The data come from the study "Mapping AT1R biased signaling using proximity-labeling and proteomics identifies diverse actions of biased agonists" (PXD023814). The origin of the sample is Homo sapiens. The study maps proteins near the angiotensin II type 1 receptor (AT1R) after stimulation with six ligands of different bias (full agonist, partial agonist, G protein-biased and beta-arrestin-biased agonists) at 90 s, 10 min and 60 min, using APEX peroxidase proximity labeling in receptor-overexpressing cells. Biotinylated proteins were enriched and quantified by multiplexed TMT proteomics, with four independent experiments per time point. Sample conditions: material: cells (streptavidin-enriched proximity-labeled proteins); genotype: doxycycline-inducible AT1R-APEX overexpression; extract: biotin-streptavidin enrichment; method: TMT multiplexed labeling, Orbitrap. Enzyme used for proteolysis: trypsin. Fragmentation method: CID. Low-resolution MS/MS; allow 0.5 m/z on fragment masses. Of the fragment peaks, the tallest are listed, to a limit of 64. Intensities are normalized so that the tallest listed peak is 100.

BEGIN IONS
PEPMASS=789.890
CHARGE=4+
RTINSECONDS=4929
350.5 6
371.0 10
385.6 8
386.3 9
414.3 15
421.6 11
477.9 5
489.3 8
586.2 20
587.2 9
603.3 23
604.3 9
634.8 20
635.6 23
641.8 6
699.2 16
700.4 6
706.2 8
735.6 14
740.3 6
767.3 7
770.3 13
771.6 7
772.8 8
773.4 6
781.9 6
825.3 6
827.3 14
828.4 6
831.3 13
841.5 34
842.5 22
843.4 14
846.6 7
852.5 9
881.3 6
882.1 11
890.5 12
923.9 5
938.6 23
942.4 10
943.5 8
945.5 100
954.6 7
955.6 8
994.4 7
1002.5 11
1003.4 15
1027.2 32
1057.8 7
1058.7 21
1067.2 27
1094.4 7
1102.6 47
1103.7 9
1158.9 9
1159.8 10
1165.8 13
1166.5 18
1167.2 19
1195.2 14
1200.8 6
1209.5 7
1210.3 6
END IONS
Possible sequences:
1) [TMT6plex]-VEQIAAIAQELNELDYYDSHNVNTR with a sodium ion in place of a proton (+21.982 Da); the site is not settled [very likely]
Source protein: Alpha-actinin-4 (ACTN4, O43707)
Taxon: Homo sapiens
Measured neutral mass: 3155.531 Da
Identified fragments: 945.5: b15^2, 841.5: b6, 603.3: y5, 842.5: b6 isotope, 586.2: b3, 634.8: y10^2, 699.2: b4, 414.3: y7^2, 827.3: y7, 831.3: b13^2, 770.3: b5, 1165.8: b18^2, 1002.5: y16^2, 942.4: y8, 587.2: b3 isotope, 604.3: y5 isotope, 1158.9: y19^2, 772.8: y19^3, 489.3: y4, 954.6: b7, 881.3: y14^2, 700.4: b4 isotope, 740.3: y6, 828.4: y7 isotope